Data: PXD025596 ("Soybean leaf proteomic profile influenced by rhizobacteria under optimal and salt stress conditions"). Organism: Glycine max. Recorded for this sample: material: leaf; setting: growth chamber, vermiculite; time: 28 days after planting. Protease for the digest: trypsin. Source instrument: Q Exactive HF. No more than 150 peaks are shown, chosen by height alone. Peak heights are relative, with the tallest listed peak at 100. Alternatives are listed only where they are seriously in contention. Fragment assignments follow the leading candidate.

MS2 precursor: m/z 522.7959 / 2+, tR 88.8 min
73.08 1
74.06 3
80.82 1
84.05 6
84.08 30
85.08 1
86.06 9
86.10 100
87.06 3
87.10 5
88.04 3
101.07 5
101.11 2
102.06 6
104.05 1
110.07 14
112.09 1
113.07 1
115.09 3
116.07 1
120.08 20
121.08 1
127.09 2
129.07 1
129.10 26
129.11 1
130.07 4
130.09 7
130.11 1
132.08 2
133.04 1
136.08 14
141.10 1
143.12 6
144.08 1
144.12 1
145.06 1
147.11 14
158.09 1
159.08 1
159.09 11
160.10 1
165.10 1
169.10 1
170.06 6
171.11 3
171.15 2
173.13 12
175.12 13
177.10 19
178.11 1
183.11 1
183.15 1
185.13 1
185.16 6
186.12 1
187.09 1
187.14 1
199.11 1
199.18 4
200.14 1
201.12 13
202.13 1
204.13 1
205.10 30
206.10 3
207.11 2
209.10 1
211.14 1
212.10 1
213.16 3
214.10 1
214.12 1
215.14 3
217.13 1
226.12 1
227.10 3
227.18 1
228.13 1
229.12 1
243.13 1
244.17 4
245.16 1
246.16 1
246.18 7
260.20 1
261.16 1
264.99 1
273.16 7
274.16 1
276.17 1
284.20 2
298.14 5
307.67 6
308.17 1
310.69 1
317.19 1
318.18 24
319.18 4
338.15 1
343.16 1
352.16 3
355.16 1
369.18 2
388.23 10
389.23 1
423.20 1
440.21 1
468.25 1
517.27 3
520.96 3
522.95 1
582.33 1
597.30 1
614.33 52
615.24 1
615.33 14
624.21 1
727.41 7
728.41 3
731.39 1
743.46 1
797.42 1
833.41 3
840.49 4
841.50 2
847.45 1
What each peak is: 84.05 [imm(E-H2O)] | 86.10 [imm(L/I)] | 87.10 [imm(L/I) 13C] | 102.06 [imm(E)] | 112.09 [imm(R-NH3)] | 120.08 [imm(F)] | 121.08 [imm(F) 13C] | 129.11 [imm(R)] | 158.09 [y1-NH3] | 175.12 [y1] | 177.10 [a2] | 178.11 [a2 13C] | 183.15 [LP-CO internal] | 187.09 [b2-H2O] | 199.11 [PE-CO internal] | 199.18 [LL-CO internal] | 205.10 [b2] | 206.10 [b2 13C] | 211.14 [LP internal] | 214.12 [AAA internal] | 227.10 [PE internal] | 227.18 [LL internal] | 246.16 [y2] | 298.14 [PEA internal] | 307.67 [y6 2+] | 308.17 [y6 2+ 13C] | 317.19 [y3] | 318.18 [b3] | 319.18 [b3 13C] | 343.16 [EAAA internal] | 369.18 [PEAA internal] | 388.23 [y4] | 440.21 [PEAAA internal] | 517.27 [y5] | 597.30 [y6-NH3] | 614.33 [y6] | 615.33 [y6 13C] | 727.41 [y7] | 728.41 [y7 13C] | 840.49 [y8]
Candidates:
1. GFLLPEAAAR | high
Modified residues: none | Monoisotopic mass: 1043.5764 Da | Error: +0.8 ppm | Share of listed intensity explained: 55% | Backbone bonds with an ion: 8 of 9 | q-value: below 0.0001 | Neutral mass: 1043.577 Da | Order not fixed by the main ion series: G1-F2